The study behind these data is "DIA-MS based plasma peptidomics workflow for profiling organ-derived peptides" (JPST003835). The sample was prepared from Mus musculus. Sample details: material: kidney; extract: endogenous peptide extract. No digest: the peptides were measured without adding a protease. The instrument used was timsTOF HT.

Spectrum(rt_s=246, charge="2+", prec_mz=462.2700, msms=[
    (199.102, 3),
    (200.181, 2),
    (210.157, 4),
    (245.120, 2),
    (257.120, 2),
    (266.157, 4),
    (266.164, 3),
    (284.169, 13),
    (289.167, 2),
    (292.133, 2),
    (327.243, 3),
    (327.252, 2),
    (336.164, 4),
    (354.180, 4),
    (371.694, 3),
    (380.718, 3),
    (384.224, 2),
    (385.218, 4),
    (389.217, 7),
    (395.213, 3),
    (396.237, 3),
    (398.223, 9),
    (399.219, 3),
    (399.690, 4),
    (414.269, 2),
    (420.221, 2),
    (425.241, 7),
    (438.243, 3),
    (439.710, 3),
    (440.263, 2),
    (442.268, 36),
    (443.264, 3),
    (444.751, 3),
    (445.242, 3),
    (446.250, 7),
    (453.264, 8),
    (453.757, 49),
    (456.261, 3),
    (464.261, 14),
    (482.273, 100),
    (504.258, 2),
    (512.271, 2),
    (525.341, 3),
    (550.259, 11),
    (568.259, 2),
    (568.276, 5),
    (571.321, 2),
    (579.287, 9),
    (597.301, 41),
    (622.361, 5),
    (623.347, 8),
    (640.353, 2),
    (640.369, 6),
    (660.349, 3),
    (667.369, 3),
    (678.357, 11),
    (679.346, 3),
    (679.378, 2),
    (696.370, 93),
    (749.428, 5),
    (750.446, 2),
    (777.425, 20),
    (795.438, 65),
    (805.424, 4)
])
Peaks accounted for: y2 284.169; y3 385.218; y4 482.273; y5 597.301; y6 696.370; y7 795.438; y7²⁺ 398.223; b3 327.243; b4 442.268; b6 640.369; b7 777.425; b7²⁺ 389.217; y2-H2O 266.164; y4-H2O 464.261; y5-H2O 579.287; y6-H2O 678.357; y6-NH3 679.346; b2-H2O 210.157; b4-NH3 425.241; b6-H2O 622.361; b6-NH3 623.347; a4 414.269; a7 749.428; parent-H2O²⁺ 453.264; parent-NH3²⁺ 453.757
Proposed peptide: KVVDPTHK - high
Chemical formula: C41H70N12O12
Explained intensity: 81%
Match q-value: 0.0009
Precursor neutral mass: 922.525 Da
Residues whose order the peaks leave open: none